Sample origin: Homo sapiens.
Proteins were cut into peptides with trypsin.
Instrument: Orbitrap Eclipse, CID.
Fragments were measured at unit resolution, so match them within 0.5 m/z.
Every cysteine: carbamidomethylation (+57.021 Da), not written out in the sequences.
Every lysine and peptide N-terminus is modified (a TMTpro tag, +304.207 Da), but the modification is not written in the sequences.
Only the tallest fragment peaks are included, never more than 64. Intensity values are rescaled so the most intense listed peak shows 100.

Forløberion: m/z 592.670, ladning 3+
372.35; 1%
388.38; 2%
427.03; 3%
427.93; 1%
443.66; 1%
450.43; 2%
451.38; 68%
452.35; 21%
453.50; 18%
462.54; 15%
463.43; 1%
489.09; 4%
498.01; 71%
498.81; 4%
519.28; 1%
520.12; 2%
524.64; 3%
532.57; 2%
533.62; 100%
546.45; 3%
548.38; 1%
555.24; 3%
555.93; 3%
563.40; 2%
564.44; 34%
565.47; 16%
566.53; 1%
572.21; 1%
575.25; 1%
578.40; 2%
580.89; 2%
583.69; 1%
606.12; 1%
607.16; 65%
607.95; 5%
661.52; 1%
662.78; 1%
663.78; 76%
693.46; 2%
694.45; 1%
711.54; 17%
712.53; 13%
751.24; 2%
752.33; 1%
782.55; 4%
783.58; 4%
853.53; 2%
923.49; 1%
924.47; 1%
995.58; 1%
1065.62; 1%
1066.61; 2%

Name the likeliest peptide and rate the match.
SAGACTAAAFLK 0.99

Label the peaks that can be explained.
451.38  y1
564.44  y2
711.54  y3
782.55  y4
427.03  b6++
462.54  b7++
498.01  b8++
533.62  b9++
607.16  b10++
663.78  b11++
546.45  y2-H2O
452.35  y1 M+1
565.47  y2 M+1

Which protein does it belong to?
Cytosol aminopeptidase (LAP3, P28838), residues 458 to 469.

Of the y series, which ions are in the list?
y1, y2, y3 and y4.

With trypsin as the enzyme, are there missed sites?
None were missed.